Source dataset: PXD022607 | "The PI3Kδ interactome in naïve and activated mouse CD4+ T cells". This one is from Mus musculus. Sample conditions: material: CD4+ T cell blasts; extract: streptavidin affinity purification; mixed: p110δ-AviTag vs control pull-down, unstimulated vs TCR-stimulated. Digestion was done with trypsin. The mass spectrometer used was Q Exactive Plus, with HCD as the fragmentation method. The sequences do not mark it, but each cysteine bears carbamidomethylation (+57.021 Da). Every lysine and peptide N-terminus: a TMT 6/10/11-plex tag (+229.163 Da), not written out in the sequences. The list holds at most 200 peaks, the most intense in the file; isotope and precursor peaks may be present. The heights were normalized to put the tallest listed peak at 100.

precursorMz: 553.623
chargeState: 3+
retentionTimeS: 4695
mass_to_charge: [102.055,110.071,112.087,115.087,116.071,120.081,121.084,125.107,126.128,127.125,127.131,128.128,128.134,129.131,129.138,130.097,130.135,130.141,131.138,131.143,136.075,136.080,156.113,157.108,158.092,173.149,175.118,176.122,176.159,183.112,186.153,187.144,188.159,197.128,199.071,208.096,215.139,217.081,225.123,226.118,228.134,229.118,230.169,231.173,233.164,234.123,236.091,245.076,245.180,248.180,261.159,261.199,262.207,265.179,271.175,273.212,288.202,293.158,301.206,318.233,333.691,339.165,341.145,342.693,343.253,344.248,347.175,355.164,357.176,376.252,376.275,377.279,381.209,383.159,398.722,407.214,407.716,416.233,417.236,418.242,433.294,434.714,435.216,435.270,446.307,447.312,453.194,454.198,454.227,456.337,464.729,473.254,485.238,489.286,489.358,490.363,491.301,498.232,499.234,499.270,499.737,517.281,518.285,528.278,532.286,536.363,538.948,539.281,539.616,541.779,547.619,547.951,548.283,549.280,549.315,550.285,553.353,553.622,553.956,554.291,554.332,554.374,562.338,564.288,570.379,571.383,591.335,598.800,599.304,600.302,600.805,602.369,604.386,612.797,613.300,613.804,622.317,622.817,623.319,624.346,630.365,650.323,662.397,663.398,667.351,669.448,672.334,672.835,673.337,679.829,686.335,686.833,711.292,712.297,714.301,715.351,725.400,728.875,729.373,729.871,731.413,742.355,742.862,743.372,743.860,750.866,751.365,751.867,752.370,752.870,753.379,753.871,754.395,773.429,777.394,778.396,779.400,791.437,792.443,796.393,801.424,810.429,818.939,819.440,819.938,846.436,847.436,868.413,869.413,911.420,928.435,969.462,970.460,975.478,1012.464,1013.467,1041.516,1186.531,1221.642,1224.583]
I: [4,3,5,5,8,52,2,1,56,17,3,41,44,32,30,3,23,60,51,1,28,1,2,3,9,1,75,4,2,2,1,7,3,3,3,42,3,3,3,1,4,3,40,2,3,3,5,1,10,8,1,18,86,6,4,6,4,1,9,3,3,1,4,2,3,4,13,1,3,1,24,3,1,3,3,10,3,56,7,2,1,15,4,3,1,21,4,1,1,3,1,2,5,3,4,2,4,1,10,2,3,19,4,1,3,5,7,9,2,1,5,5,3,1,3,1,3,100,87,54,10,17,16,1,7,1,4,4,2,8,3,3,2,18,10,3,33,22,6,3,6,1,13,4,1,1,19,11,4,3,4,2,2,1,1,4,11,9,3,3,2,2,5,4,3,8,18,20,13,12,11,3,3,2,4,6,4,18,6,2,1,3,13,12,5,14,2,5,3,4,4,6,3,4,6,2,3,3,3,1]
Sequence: ADTLTDEINFLR and a sodium ion in place of a proton (+21.982 Da), position not fixed by the fragments - high, 90%
Peak labels: 102.055 [imm E]; 112.087 [imm R-NH3]; 120.081 [imm F]; 121.084 [imm F isotope]; 126.128 [tag reporter]; 127.125 [tag reporter]; 127.131 [tag reporter]; 128.128 [tag reporter]; 128.134 [tag reporter]; 129.131 [tag reporter]; 129.138 [tag reporter]; 130.135 [tag reporter]; 130.141 [tag reporter]; 131.138 [tag reporter]; 131.143 [tag reporter]; 157.108 [y1-H2O]; 158.092 [y1-NH3]; 175.118 [y1]; 176.122 [y1 isotope]; 230.169 [cleaved tag]; 231.173 [cleaved tag isotope]; 271.175 [y2-NH3]; 273.212 [a1]; 288.202 [y2]; 301.206 [b1]; 339.165 [int EIN-H2O]; 357.176 [int EIN]; 416.233 [b2]; 417.236 [b2 isotope]; 418.242 [b2 2nd isotope]; 435.270 [y3]; 453.194 [int TLTD[Cation:Na]]; 454.198 [int TLTD[Cation:Na] isotope]; 464.729 [y7 2+]; 489.286 [a3]; 499.270 [b3-H2O]; 517.281 [b3]; 518.285 [b3 isotope]; 532.286 [y4-NH3]; 547.619 [precursor-H2O 3+]; 547.951 [precursor-H2O 3+ isotope]; 548.283 [precursor-H2O 3+ 2nd isotope]; 549.315 [y4]; 553.622 [precursor 3+]; 553.956 [precursor 3+ isotope]; 554.291 [precursor 3+ 2nd isotope]; 602.369 [a4]; 622.317 [y10 2+]; 622.817 [y10 2+ isotope]; 623.319 [y10 2+ 2nd isotope]; 630.365 [b4]; 662.397 [y5]; 663.398 [y5 isotope]; 679.829 [y11 2+]; 731.413 [b5]; 773.429 [y6-H2O]; 791.437 [y6]; 792.443 [y6 isotope]; 868.413 [b6]; 869.413 [b6 isotope]; 911.420 [y7-NH3]; 1012.464 [y8-NH3]; 1013.467 [y8-NH3 isotope]; 1224.583 [b9]